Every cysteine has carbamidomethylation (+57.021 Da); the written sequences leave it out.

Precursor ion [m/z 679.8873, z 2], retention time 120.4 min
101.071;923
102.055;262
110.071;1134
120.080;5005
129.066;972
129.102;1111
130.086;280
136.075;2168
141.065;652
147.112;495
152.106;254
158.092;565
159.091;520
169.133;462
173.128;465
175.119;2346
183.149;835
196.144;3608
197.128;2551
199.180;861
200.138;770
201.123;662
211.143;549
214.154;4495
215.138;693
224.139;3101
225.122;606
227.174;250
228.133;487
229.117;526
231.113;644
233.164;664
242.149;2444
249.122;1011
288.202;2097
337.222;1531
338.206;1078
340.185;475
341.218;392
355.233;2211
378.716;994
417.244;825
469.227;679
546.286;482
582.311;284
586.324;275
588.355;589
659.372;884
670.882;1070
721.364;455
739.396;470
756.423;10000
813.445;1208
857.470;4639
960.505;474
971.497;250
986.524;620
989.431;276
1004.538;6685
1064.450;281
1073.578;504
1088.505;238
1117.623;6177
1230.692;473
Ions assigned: 756.42 is y_6, 1004.54 is y_8, 1117.62 is y_9, 120.08 is Imm-F, 857.47 is y_7, 214.15 is a_2, 224.14 is b_2-H2O, 242.15 is b_2, 175.12 is y_1, 355.23 is b_3, 288.20 is y_2, 337.22 is b_3-H2O, 338.21 is b_3-NH3, 670.88 is precursor-H2O^2, 249.12 is int FT, 378.72 is y_6^2, 101.07 is a_1, 659.37 is y_5, 199.18 is int LL-CO, 183.15 is int PL-CO, 417.24 is y_3, 469.23 is int PLEE, 231.11 is int FT-H2O, 986.52 is y_8-H2O, 225.12 is b_2-NH3, 158.09 is y_1-NH3, 211.14 is int PL, 546.29 is y_4, 340.19 is int PLE, 739.40 is y_6-NH3, 582.31 is int PLEEL, 586.32 is b_5-NH3, 102.06 is Imm-E, 227.17 is int LL
Putative peptide: QLLFTPLEELR [99%]
Modifications: none
Formula: C63H103N15O18
Mass error: -0.4 ppm
Matched intensity: 73%
Cleavages seen: 9 of 10
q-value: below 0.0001
Neutral mass: 1357.760 Da
Order not fixed by the main ion series: Q1-L2

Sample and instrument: Taxon: Mytilus edulis. Sample details: material: digestive gland mitochondria; extract: phosphoprotein enrichment; treatment: hypoxia-reoxygenation (10 min anoxia, 15 min reoxygenation). Peptides were produced with trypsin as the protease. Spectra from Q Exactive.